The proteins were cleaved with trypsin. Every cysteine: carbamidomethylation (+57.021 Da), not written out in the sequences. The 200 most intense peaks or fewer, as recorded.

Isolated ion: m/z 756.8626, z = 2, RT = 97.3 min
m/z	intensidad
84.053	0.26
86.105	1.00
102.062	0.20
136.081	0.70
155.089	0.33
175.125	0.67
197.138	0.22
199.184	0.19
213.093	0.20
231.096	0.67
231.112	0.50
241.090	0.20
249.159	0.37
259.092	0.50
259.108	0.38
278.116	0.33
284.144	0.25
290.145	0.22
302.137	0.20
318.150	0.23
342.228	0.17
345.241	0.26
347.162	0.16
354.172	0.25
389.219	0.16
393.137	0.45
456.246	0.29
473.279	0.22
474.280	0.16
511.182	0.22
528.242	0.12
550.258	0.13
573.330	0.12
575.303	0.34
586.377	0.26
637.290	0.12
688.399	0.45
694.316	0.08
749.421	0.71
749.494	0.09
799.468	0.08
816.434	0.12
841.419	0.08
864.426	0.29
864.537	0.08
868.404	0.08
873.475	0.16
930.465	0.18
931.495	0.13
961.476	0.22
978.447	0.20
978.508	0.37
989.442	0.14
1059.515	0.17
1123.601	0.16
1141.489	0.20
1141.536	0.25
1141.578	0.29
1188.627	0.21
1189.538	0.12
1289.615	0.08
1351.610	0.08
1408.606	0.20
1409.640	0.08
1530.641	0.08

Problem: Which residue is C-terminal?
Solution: R (arginine).

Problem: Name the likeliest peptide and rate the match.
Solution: EEIYNDYLNIAR
Reliability: 99%

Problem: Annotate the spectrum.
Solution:
y(6)	749.421
y(1)	175.125
a(2)	231.096
b(2)	259.092
internal YND	393.137
y(8)	978.508
y(7)	864.426
y(4)-NH3	456.246
y(9)	1141.578
y(5)	586.377
b(3)-H2O	354.172
y(4)	473.279
y(8)-NH3	961.476
b(2)-H2O	241.090
y(3)-NH3	342.228
y(9)-H2O	1123.601

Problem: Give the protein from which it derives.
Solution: ATP/GTP-binding protein (HG562_02075, A0AAE7P8A5, Helicobacter pylori), residues 139 to 150; number of other genes with the same peptide: 1.

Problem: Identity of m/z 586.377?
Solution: m/z 586.377 corresponds to y(5), i.e. the last 5 residues (LNIAR), charge 1+.

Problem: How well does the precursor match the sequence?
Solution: Error -9.9 ppm vs. calculated m/z 756.8701.

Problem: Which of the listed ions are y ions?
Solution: y1, y4, y5, y6, y7, y8 and y9.